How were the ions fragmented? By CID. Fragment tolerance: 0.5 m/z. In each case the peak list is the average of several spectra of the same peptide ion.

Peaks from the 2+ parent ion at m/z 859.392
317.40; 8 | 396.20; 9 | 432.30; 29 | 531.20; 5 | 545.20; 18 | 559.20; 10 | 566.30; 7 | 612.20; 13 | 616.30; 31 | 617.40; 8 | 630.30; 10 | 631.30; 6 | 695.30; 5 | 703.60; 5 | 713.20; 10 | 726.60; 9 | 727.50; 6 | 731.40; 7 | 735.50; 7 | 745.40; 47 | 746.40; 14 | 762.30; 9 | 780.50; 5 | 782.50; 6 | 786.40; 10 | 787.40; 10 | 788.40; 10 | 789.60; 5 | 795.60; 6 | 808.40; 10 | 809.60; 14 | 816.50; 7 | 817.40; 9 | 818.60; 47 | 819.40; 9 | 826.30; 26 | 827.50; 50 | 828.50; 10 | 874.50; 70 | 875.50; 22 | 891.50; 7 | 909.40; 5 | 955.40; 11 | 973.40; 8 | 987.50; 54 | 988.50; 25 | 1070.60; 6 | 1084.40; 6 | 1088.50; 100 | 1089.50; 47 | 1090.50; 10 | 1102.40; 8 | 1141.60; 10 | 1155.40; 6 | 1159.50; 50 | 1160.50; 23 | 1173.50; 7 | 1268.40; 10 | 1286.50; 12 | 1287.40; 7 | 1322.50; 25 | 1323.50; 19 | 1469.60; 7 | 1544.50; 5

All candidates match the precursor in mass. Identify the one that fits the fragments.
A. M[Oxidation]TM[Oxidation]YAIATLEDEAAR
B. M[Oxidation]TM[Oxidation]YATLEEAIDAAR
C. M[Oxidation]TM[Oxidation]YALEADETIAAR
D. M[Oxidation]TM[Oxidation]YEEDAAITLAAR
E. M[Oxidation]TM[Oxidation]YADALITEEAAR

Choose B, M[Oxidation]TM[Oxidation]YATLEEAIDAAR. Matched ions (b and y): 10 for A, 20 for B, 11 for C, 10 for D and 14 for E.

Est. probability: 99%
Fragment annotation: 317.40 = y3; 396.20 = b3; 432.30 = y4; 531.20 = a4; 545.20 = y5; 559.20 = b4; 612.20 = b5-H2O; 616.30 = y6; 617.40 = y6 M+1; 630.30 = b5; 713.20 = b6-H2O; 731.40 = b6; 735.50 = y13²⁺; 745.40 = y7; 746.40 = y7 M+1; 826.30 = b7-H2O; 874.50 = y8; 875.50 = y8 M+1; 955.40 = b8-H2O; 973.40 = b8; 987.50 = y9; 988.50 = y9 M+1; 1070.60 = y10-H2O; 1084.40 = b9-H2O; 1088.50 = y10; 1089.50 = y10 M+1; 1102.40 = b9; 1141.60 = y11-H2O; 1155.40 = b10-H2O; 1159.50 = y11; 1160.50 = y11 M+1; 1173.50 = b10; 1268.40 = b11-H2O; 1286.50 = b11; 1287.40 = b11 M+1; 1322.50 = y12; 1323.50 = y12 M+1; 1469.60 = y13